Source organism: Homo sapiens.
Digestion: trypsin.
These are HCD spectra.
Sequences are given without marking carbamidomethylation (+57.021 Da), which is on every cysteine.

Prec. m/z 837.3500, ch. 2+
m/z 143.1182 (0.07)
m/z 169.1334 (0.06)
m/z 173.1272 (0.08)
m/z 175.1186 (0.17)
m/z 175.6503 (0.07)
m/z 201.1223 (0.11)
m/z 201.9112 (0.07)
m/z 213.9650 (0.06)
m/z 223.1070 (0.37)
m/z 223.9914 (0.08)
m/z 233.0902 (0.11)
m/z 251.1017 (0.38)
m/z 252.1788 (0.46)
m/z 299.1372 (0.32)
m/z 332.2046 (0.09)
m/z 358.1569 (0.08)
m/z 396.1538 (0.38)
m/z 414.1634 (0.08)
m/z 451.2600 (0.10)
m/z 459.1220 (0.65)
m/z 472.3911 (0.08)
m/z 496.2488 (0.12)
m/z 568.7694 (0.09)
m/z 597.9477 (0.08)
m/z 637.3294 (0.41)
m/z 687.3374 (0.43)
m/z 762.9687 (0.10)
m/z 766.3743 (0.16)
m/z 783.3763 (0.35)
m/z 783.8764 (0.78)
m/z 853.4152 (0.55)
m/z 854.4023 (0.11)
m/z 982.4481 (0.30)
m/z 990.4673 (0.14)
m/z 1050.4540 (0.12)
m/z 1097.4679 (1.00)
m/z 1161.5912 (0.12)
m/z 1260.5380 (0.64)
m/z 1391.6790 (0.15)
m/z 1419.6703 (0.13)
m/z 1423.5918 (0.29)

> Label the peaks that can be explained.
  175.1186 y1
  451.2600 y3
  637.3294 y5
  766.3743 y6
  853.4152 y7
  982.4481 y8
  1097.4679 y9
  1260.5380 y10
  1423.5918 y11
  251.1017 b2
  414.1634 b3
  233.0902 b2-18
  396.1538 b3-18
  223.1070 a2

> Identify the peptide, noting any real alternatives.
YSYYDESQ[+0.9840]GEIYR (99%)

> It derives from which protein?
Protein MEMO1 (MEMO1, Q9Y316), residues 199 to 211.

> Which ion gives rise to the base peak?
m/z 1097.4679 is labelled y9, which refers to the last 9 residues (DESQGEIYR), charge 1+.

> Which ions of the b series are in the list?
b2 and b3.